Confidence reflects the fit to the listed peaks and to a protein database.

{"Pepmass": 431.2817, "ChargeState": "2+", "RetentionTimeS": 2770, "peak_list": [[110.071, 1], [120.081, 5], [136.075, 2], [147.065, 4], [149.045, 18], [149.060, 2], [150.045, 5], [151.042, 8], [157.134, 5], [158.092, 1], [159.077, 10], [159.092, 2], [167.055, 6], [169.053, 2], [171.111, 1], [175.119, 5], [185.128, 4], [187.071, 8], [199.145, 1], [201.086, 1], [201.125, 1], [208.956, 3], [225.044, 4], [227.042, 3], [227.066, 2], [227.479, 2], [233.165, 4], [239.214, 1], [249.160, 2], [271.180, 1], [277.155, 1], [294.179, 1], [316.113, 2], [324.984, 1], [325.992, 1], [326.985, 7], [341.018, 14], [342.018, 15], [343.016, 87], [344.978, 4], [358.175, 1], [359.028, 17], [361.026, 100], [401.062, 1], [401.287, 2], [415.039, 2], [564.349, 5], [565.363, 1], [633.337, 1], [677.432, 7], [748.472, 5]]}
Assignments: y1 +R = 175.119, y3 +IL = 401.287, y4 +Y = 564.349, y5 +L = 677.432, y6 +A = 748.472, b2 +LA = 185.128, y1-NH3 = 158.092, y2-NH3 = 271.180, a2 = 157.134, imm Y = 136.075
Sequence: LALYILR [90%]
Modifications: none | Elemental formula: C42H72N10O9 | Calculated monoisotopic mass: 860.5484 Da | Matched intensity: 9% | Bonds covered: 5 of 6 | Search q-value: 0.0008 | Protein match: Myoferlin (MYOF, F1N3I4) | Species: Bos taurus | Measured neutral mass: 860.549 Da | Residues whose order the peaks leave open: none

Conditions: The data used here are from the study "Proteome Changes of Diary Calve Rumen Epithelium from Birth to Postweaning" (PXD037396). The sample was obtained from Bos taurus. Experimental condition: strain: Holstein; material: rumen epithelium. The proteins were cleaved with trypsin. Fragmentation was carried out by HCD, with Q Exactive HF as the instrument.